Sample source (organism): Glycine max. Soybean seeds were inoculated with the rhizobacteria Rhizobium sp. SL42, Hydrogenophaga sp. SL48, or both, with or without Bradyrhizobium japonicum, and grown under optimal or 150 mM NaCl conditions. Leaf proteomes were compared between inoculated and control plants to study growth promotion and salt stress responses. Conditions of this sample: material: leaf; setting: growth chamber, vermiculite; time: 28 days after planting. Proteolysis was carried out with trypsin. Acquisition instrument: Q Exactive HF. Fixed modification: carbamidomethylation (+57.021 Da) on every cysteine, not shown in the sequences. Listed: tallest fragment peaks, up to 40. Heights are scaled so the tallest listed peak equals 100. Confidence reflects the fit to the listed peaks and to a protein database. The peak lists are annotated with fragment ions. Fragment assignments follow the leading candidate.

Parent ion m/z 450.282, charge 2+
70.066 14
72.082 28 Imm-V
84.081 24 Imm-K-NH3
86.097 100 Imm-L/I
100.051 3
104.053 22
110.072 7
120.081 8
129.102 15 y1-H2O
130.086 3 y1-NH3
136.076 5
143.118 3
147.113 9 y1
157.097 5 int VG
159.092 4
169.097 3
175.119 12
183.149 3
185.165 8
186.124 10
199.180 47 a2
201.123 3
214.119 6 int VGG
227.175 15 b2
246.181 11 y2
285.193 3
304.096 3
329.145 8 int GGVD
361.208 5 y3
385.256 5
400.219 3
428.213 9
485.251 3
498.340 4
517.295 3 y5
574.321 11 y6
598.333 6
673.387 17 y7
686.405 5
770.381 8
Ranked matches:
1. LIVGGVDVK, probability 99%
Modifications: none
Chemical formula: C41H74N10O12
Monoisotopic mass: 898.5488 Da
Explained intensity: 67%
Bond coverage: 6 of 8
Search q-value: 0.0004
Protein match: Peptidase A1 domain-containing protein (LOC100788618, I1NAT5)
Precursor neutral mass: 898.549 Da
Probable co-eluting peptide: MGDLFYR [z=2] - y1 175.12, b3 304.10, y3 485.25, y4 598.33, y6 770.38